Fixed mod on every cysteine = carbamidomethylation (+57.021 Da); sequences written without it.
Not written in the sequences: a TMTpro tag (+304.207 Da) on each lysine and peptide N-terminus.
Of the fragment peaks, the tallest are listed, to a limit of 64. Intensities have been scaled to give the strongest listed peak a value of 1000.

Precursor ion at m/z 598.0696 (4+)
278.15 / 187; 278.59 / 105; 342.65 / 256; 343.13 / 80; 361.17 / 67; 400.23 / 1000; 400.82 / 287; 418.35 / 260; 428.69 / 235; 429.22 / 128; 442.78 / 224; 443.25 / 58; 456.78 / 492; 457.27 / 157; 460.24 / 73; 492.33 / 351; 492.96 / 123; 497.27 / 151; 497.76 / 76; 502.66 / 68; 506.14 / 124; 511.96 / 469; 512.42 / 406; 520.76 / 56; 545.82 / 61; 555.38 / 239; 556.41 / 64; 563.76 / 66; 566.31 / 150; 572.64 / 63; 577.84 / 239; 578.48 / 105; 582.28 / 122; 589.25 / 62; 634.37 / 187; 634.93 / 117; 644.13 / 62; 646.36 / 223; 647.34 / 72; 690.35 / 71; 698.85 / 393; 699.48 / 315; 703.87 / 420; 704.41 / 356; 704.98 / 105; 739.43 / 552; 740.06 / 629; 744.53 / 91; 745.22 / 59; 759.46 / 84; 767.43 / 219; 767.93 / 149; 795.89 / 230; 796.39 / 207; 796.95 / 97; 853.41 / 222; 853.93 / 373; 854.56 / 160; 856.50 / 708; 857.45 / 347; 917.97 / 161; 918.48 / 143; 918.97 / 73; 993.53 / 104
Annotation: 361.17 y3 +GER; 460.24 y4 +V; 646.36 y5 +W; 759.46 y6 +L; 856.50 y7 +P; 993.53 y8 +H; 497.27 y8²⁺; 703.87 y12²⁺; 795.89 y14²⁺ +LA; 853.93 y15²⁺ +D; 917.97 y16²⁺ +E; 418.35 b1 +L; 555.38 b2 +H; 278.15 b2²⁺; 342.65 b3²⁺ +E; 400.23 b4²⁺ +D; 456.78 b5²⁺ +L; 492.33 b6²⁺ +A; 520.76 b7²⁺ +G; 577.84 b8²⁺ +N; 634.37 b9²⁺ +I; 698.85 b10²⁺ +E; 767.43 b11²⁺ +H; 582.28 b13³⁺ +PL; 443.25 y4-NH3; 511.96 b11³⁺ or b7-H2O²⁺; 739.43 y13²⁺ or b17³⁺; 556.41 b2 M+1; 647.34 y5 M+1; 857.45 y7 M+1
Plausible peptides:
1. LHEDLAGNIEHPLWVGER	99%
Formula: C101[13C]7H166N28[15N]2O31
Mass error: -0.7 ppm
Bond coverage: 15 of 17
Source protein: Tricorn protease homolog (KY5_2665c, A0A291Q885)
Neutral mass: 2388.249 Da
Residues the ladder does not order: G16-R18

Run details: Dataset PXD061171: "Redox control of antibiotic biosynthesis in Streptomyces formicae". Sample: Streptomyces formicae. Sample details: material: whole-cell biomass; medium: SFM agar; time: 5 days growth. The sample was digested using trypsin. Spectra from Orbitrap Eclipse, fragmentation method CID. Fragment m/z values are accurate only to about 0.5.